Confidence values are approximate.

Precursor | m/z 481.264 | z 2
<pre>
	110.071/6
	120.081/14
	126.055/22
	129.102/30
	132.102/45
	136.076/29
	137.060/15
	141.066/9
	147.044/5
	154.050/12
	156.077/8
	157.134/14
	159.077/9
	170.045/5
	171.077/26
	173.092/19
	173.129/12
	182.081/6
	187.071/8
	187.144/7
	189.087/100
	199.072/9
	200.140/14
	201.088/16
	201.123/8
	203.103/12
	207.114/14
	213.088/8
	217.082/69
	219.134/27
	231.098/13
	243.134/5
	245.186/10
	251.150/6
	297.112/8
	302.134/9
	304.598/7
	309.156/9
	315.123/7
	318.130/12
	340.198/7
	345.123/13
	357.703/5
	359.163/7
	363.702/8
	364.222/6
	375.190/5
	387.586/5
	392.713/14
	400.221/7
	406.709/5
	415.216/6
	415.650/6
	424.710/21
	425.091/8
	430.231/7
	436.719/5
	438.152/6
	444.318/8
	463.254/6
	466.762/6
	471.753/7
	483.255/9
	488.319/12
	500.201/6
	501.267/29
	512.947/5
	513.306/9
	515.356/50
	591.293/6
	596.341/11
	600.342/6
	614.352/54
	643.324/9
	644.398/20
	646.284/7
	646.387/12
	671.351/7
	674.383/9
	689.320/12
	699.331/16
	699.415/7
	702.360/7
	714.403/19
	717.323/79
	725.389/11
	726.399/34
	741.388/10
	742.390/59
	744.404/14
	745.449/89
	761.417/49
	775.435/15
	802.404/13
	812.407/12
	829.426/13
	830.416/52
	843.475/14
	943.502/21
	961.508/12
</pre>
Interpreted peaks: a2 189.087, y7 745.449, b2 217.082, y5 515.356, y1 132.102, y6 644.398, b7-H2O 699.331, b3 318.130, y2 245.186, b2-H2O 199.072, int TEA 302.134, y4 444.318, int TEAK 430.231, int EAKA 400.221, b5-H2O 500.201, y7-H2O++ 364.222, b8-H2O++ 406.709
Candidate: SETEAKALL (99%)
Molecular formula: C41H72N10O16 | Calculated mass: 960.5128 Da | Matched intensity: 28% | Backbone bonds with an ion: 6 of 8 | Measured neutral mass: 960.513 Da

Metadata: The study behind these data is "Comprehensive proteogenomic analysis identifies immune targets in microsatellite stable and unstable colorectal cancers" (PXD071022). Taxonomy: Homo sapiens. Conditions of this sample: material: primary tumor tissue (colon); clinical group: colorectal adenocarcinoma; extract: HLA class I peptides (W6/32 immunoprecipitation). Protease treatment was omitted before the peptides were measured. Acquired on Orbitrap Ascend.